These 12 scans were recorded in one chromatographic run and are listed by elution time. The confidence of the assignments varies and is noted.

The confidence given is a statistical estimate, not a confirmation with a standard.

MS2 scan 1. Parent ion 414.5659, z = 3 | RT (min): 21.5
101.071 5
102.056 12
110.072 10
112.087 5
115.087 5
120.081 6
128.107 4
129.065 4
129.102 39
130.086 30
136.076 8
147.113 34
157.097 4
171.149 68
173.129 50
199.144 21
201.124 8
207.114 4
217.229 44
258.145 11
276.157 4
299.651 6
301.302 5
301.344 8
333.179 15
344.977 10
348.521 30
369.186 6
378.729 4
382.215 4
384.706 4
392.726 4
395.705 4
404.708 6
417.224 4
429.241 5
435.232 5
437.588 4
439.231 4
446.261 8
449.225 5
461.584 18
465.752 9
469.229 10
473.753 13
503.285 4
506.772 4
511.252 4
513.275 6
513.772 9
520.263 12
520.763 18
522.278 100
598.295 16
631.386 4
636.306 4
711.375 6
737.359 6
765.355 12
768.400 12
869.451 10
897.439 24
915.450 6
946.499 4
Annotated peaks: imm(Q) at 101.07, imm(E) at 102.06, imm(R-NH3) at 112.09, y1-H2O at 129.10, y1-NH3 at 130.09, y1 at 147.11, a2 at 171.15, b2 at 199.14, y2-H2O at 258.15, y2 at 276.16, y3 at 333.18, y9+++ at 348.52, y4-NH3 at 429.24, y4 at 446.26, y8++ at 473.75, y9-H2O++ at 513.28, y9-NH3++ at 513.77, y9++ at 522.28, internal PQRSE at 598.30, internal PQRSEI at 711.38, y8 at 946.50
Sequences that fit:
1. VVPQRSEIGEK, probability 0.99
Mods: none
Calculated mass: 1240.6776 Da
Precursor error: -1.4 ppm
Explained intensity: 53%
Protein match: Centrosomal protein of 170 kDa (Cep170, Q6A065)
Taxon: Mus musculus
Measured neutral mass: 1240.676 Da

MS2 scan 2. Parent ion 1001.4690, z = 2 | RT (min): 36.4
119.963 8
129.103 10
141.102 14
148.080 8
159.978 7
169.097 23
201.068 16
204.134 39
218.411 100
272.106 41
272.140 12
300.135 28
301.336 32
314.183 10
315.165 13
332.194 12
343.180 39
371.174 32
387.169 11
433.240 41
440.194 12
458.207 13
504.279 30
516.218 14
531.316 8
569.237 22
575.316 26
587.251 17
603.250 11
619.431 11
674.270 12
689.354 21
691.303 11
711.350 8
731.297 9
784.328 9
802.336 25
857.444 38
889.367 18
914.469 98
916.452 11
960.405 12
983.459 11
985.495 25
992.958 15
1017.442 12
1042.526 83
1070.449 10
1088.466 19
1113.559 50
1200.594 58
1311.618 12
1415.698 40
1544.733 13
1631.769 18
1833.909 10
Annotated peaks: y1-H2O at 129.10, a2 at 141.10, b2 at 169.10, internal PC at 201.07, y2 at 204.13, b3 at 272.11, internal PCV at 300.14, y3-H2O at 314.18, y3-NH3 at 315.17, y3 at 332.19, a4 at 343.18, b4 at 371.17, internal PCVS at 387.17, y4 at 433.24, b5-H2O at 440.19, b5 at 458.21, y5 at 504.28, b6-H2O at 569.24, y6 at 575.32, b6 at 587.25, b7 at 674.27, y7 at 689.35, b8-H2O at 784.33, b8 at 802.34, y9 at 857.44, b9 at 889.37, y10 at 914.47, b10 at 960.41, y11 at 985.50, precursor-NH3++ at 992.96, b11 at 1017.44, y12 at 1042.53, b12-H2O at 1070.45, b12 at 1088.47, y13 at 1113.56, y14 at 1200.59, y15-NH3 at 1311.62, y16 at 1415.70, y17 at 1544.73, y18 at 1631.77
Sequences that fit:
1. APCVSESQSAGAGPANAATQGK, probability 0.99
Mods: none
Calculated mass: 2000.9222 Da
Precursor error: +0.6 ppm
Explained intensity: 79%
Protein match: PALM2-AKAP2 fusion protein (Pakap, O54931)
Taxon: Mus musculus
Measured neutral mass: 2000.923 Da

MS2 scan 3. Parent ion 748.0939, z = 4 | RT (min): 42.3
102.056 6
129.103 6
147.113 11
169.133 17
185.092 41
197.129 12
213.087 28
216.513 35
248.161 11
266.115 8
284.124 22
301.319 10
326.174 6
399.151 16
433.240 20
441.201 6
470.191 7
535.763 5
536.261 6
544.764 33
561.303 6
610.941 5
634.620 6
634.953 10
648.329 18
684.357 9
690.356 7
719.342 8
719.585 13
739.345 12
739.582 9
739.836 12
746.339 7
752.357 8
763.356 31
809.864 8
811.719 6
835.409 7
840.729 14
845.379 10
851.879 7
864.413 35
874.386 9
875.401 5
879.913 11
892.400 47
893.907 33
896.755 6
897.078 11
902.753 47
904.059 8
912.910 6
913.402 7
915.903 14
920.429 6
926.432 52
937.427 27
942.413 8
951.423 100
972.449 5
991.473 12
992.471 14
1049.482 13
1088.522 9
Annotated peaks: imm(E) at 102.06, y1-H2O at 129.10, y1 at 147.11, internal PV-CO at 169.13, a2 at 185.09, internal PV at 197.13, b2 at 213.09, y2 at 248.16, b3-H2O at 266.12, b3 at 284.12, internal PVE at 326.17, b4 at 399.15, y4 at 433.24, internal PVED at 441.20, b5 at 470.19, y10-H2O++ at 535.76, y10-H2O++ M+1 at 536.26, y10++ at 544.76, y5 at 561.30, b18+++ at 610.94, b19+++ at 634.62, b19+++ M+1 at 634.95, y6 at 648.33, y28++++ at 719.34, y7-NH3 at 746.34, y7 at 763.36, y23+++ at 811.72, y24+++ at 840.73, b16++ at 851.88, y25+++ at 864.41, y8-H2O at 874.39, y8 at 892.40, y26+++ at 902.75, b18++ at 915.90, y27+++ at 926.43, b19-H2O++ at 942.41, b19++ at 951.42, y9 at 991.47, y9 M+1 at 992.47, b21++ at 1049.48, y10 at 1088.52
Sequences that fit:
1. DPADASGTRWASSREDAGAPVEDSQGQTK, probability 0.99
Mods: none
Calculated mass: 2988.3445 Da
Precursor error: +0.7 ppm
Explained intensity: 74%
Protein match: Secretogranin-1 (Chgb, P16014)
Taxon: Mus musculus
Measured neutral mass: 2988.346 Da

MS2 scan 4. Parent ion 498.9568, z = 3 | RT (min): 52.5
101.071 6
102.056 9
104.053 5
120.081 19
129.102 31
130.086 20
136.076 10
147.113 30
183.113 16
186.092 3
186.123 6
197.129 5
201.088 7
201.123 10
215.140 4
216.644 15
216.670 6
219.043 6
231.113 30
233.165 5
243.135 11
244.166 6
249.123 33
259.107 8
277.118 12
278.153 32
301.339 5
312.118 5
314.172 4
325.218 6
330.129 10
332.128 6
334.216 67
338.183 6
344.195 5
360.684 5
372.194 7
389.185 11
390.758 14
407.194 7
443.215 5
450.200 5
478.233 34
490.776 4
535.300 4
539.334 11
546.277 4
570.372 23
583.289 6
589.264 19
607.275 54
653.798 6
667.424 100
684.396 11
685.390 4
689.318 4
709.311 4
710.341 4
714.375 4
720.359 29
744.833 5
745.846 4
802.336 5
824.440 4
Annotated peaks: a1 at 101.07, imm(E) at 102.06, y1-H2O at 129.10, y1-NH3 at 130.09, y1 at 147.11, y2 at 244.17, y9-H2O++ at 490.78, y10++ at 535.30, y6 at 684.40
Sequences that fit:
1. QLALAEGKPIETPK, probability 0.65
Measured neutral mass: 1493.849 Da
Apparently also in the isolation window: EFIEAEMK (2+), giving b2 at 277.12, y2 at 278.15, y3 at 407.19, y4 at 478.23, y5 at 607.28, y6 at 720.36

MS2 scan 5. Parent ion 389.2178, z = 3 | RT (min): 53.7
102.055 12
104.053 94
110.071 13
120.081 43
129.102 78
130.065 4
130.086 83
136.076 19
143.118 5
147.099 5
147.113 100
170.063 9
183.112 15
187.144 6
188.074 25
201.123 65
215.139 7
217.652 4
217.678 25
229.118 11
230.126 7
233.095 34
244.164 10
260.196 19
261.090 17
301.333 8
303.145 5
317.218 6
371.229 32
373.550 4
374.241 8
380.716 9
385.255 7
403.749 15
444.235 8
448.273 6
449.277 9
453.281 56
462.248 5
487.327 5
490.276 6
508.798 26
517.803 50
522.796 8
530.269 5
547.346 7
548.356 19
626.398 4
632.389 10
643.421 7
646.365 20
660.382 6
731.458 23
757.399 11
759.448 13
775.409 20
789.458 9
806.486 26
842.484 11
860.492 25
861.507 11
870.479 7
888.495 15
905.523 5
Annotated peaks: imm(E) at 102.06, imm(M) at 104.05, y1-H2O at 129.10, y1-NH3 at 130.09, imm(Y) at 136.08, y1 at 147.11, internal EV-CO at 201.12, internal EV at 229.12, a2 at 233.10, y5++ at 244.16, y2 at 260.20, b2 at 261.09, y3 at 317.22, y4 at 374.24, y7++ at 403.75, y8++ at 453.28, y5 at 487.33, internal YRLG at 490.28, y9-H2O++ at 508.80, y9++ at 517.80, y6-NH3 at 626.40, y6 at 643.42, y7-NH3 at 789.46, y7 at 806.49
Sequences that fit:
1. MEVYRLGGIK, probability 0.99
Mods: none
Calculated mass: 1164.6325 Da
Precursor error: -0.8 ppm
Explained intensity: 61%
Protein match: Plakophilin-4 (Pkp4, Q68FH0)
Taxon: Mus musculus
Measured neutral mass: 1164.632 Da

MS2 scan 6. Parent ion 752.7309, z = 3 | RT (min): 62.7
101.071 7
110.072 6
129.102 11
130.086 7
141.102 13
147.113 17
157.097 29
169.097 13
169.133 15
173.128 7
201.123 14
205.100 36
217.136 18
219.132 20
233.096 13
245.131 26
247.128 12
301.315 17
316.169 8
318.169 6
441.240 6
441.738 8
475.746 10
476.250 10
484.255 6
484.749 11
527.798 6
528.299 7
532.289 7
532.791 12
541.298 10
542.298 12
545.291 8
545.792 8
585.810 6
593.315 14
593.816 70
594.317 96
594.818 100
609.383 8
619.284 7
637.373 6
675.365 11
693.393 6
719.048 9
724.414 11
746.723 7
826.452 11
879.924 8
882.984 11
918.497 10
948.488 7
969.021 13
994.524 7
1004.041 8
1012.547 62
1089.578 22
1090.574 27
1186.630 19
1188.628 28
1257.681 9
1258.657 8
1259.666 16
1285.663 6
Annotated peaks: imm(Q) at 101.07, imm(H) at 110.07, y1-H2O at 129.10, y1-NH3 at 130.09, y1 at 147.11, a2 at 205.10, b2 at 233.10, y17+++ at 675.37, y11++ at 693.39, y18+++ at 719.05, precursor-H2O+++ at 746.72, y13++ at 826.45, y14++ at 882.98, y15++ at 918.50, y16++ at 969.02, y17-NH3++ at 1004.04, y17++ at 1012.55
Sequences that fit:
1. TMSTALHELRELERQNTVK, probability 0.90
Mods: none
Calculated mass: 2255.1692 Da
Precursor error: +0.7 ppm
Explained intensity: 24%
Protein match: SLIT-ROBO Rho GTPase-activating protein 3 (Srgap3, Q812A2)
Taxon: Mus musculus
Measured neutral mass: 2255.171 Da

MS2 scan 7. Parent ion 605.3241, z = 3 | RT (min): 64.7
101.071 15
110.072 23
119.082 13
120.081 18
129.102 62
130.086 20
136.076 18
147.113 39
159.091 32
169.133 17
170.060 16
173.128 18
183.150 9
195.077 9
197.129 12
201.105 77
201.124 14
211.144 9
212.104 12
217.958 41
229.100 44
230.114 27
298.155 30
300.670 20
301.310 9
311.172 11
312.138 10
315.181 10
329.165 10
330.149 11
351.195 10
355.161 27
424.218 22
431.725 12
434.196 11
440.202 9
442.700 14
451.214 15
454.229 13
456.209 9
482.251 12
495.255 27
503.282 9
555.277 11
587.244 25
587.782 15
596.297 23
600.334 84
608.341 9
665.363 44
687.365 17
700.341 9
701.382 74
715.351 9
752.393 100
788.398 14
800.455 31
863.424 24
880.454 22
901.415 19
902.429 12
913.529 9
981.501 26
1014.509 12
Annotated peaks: imm(Q) at 101.07, y1-H2O at 129.10, y1-NH3 at 130.09, y1 at 147.11, imm(W) at 159.09, b2-NH3 at 298.16, y5++ at 300.67, b2 at 315.18, y6++ at 351.20, internal PEQ at 355.16, b8-NH3++ at 442.70, b8++ at 451.21, internal PEQV at 454.23, internal TPEQ at 456.21, y4 at 503.28, internal PVGM[Oxidation]AD at 587.24, y5 at 600.33, a6 at 687.37, y6 at 701.38, b6 at 715.35, y7 at 800.46, b8 at 901.42, y8 at 913.53, b9 at 1014.51
Sequences that fit:
1. WKPVGM[Oxidation]ADLVTPEQVK, probability 0.99
Mods: oxidation on M6
Calculated mass: 1812.9444 Da
Precursor error: +3.3 ppm
Explained intensity: 42%
Protein match: Auxilin (Dnajc6, Q80TZ3)
Taxon: Mus musculus
Measured neutral mass: 1812.950 Da

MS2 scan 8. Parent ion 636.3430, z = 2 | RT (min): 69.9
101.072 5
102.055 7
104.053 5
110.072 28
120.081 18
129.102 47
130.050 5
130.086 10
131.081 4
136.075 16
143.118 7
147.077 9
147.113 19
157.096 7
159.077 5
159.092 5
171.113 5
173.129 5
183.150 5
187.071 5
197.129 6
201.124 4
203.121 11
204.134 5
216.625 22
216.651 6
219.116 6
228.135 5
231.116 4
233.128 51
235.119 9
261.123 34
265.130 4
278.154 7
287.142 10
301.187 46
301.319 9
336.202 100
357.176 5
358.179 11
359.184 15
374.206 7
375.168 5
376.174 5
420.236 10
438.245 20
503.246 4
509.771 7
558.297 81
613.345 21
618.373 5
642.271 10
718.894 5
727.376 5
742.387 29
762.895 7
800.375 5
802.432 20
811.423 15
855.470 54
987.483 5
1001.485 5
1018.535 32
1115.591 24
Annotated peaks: imm(E) at 102.06, imm(F) at 120.08, a2 at 129.10, y1-NH3 at 130.09, imm(Y) at 136.08, y1 at 147.11, b2 at 157.10, internal PYL at 374.21, internal PYLE at 503.25, y7++ at 509.77, y8++ at 558.30, y4 at 613.35, y5 at 742.39, y6 at 855.47, y7 at 1018.54, y8 at 1115.59
Sequences that fit:
1. GVPYLEFRYK, probability 0.99
Mods: none
Calculated mass: 1270.6710 Da
Precursor error: +0.3 ppm
Explained intensity: 40%
Protein match: SH3 and multiple ankyrin repeat domains protein 1 (Shank1, D3YZU1)
Taxon: Mus musculus
Measured neutral mass: 1270.671 Da

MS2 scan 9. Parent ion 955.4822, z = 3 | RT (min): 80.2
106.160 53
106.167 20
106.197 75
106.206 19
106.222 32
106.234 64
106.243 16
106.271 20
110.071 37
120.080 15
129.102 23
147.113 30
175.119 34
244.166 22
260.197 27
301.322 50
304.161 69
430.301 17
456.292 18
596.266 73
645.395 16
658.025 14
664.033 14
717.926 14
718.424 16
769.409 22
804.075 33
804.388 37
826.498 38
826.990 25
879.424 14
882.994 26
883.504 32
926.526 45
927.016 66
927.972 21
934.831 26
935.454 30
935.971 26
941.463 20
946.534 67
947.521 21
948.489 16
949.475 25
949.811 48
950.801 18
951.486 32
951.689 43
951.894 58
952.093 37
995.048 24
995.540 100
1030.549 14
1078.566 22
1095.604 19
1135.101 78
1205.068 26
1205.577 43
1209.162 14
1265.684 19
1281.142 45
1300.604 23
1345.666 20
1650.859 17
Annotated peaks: y1 at 175.12, y2 at 304.16, b4 at 456.29, y4 at 596.27, y15++ at 935.45, b16++ at 935.97, precursor-H2O+++ at 949.48, precursor-NH3+++ at 949.81, b20++ at 1135.10, y20++ at 1205.07, y20++ M+1 at 1205.58, b22++ at 1281.14, b23++ at 1345.67
Sequences that fit:
1. VLSRPNAQELPSMYQRLGLDYEER, probability 0.90
Mods: none
Calculated mass: 2863.4287 Da
Precursor error: -1.4 ppm
Explained intensity: 26%
Protein match: Prohibitin-2 (Phb2, O35129)
Taxon: Mus musculus
Measured neutral mass: 2863.425 Da

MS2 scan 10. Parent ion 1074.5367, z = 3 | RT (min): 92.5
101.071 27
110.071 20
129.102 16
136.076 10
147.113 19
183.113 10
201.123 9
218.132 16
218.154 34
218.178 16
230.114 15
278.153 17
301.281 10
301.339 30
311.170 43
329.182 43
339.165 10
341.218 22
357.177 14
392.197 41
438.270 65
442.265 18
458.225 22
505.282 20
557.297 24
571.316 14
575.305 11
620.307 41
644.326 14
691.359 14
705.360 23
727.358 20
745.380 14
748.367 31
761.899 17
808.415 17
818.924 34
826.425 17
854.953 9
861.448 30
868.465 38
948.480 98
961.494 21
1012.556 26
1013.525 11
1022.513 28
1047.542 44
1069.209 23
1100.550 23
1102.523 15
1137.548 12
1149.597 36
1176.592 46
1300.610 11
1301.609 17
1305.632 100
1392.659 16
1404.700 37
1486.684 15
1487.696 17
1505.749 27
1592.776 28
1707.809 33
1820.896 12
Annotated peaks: imm(Q) at 101.07, imm(H) at 110.07, y1-H2O at 129.10, imm(Y) at 136.08, y1 at 147.11, y6-NH3++ at 311.17, y3 at 341.22, y4 at 438.27, b5 at 571.32, b10++ at 575.31, b12++ at 705.36, b13++ at 761.90, b14++ at 818.92, b15++ at 868.47, b16++ at 961.49, b9 at 1012.56, y10 at 1022.51, b18++ at 1100.55, y11 at 1137.55, b10 at 1149.60, y12 at 1300.61, y12 M+1 at 1301.61, b24++ at 1392.66, y13 at 1486.68, y13 M+1 at 1487.70, b13-NH3 at 1505.75
Sequences that fit:
1. RISVDEALQHPYINVWYDPSEAEAPPPK, probability 0.90
Mods: none
Calculated mass: 3220.5829 Da
Precursor error: +1.7 ppm
Explained intensity: 38%
Protein match: Mitogen-activated protein kinase 8 (Mapk8, Q91Y86)
Taxon: Mus musculus
Measured neutral mass: 3220.588 Da
Apparently also in the isolation window: VTQLDSTVEEVSLQDINMK (2+), giving b2 at 201.12, y2 at 278.15, b3 at 329.18, y3 at 392.20, b4 at 442.27, y4 at 505.28, y5 at 620.31, b6 at 644.33, y6 at 748.37, y7 at 861.45, y8 at 948.48, y9 at 1047.54, b10 at 1102.52, y10 at 1176.59, y11 at 1305.63, y12 at 1404.70, y14 at 1592.78, y15 at 1707.81, y16 at 1820.90

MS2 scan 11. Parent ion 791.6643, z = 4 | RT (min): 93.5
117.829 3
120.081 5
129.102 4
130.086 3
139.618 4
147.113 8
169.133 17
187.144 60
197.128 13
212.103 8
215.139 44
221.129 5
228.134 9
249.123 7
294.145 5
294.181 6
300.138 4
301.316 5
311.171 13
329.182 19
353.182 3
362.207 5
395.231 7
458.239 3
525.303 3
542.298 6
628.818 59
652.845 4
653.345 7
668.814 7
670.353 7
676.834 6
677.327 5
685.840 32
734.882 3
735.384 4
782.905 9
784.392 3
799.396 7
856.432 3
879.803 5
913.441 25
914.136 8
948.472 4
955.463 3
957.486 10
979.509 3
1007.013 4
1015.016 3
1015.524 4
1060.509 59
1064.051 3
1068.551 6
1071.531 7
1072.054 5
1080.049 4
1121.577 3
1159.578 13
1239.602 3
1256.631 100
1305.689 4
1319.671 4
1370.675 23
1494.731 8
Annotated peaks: imm(F) at 120.08, y1-H2O at 129.10, y1-NH3 at 130.09, y1 at 147.11, b2 at 228.13, b13-NH3++ at 685.84, y26++++ at 734.88, y23+++ at 879.80, y24+++ at 914.14, y26+++ at 979.51, y17++ at 1015.02, y17++ M+1 at 1015.52
Sequences that fit:
1. INPVCPADLVIDHSIQVDFNRRADSLQK, probability 0.60
Measured neutral mass: 3162.628 Da

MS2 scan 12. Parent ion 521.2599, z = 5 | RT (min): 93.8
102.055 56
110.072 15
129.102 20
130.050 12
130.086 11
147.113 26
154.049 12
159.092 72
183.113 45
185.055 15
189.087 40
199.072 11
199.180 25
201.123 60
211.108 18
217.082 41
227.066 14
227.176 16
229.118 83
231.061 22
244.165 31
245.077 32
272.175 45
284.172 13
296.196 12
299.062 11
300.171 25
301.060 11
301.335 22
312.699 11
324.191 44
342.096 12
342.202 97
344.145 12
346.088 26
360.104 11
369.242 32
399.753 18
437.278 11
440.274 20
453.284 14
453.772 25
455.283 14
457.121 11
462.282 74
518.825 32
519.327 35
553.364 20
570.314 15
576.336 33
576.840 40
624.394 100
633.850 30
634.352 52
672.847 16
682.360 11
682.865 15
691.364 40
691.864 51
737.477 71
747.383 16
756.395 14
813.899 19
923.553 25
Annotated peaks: imm(E) at 102.06, imm(H) at 110.07, y1-H2O at 129.10, y1-NH3 at 130.09, y1 at 147.11, imm(W) at 159.09, a2 at 189.09, b2-H2O at 199.07, b2 at 217.08, y2 at 244.17, y6++ at 399.75, y10++ at 672.85
Sequences that fit:
1. SEDTAREIEQVMYHDWRLVPK, probability 0.90
Mods: none
Calculated mass: 2601.2646 Da
Precursor error: -0.6 ppm
Explained intensity: 19%
Protein match: Small ribosomal subunit protein mS34 (Mrps34, Q9JIK9)
Taxon: Mus musculus
Measured neutral mass: 2601.263 Da
Apparently also in the isolation window: EVLLDEDDDLWIALRHK (4+), giving b2 at 229.12, y2 at 284.17, b3 at 342.20, y3 at 440.27, b4 at 455.28, b5 at 570.31, y5 at 624.39, y6 at 737.48, y7 at 923.55

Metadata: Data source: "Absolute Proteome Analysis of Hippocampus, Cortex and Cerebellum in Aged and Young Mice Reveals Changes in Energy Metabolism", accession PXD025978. The biological source of the sample is Mus musculus. Sample conditions: strain: C57BL/10J; extract: SDS lysate, MED FASP LysC and trypsin digest. Proteolytic enzyme: trypsin. Acquisition: HCD on Q Exactive HF.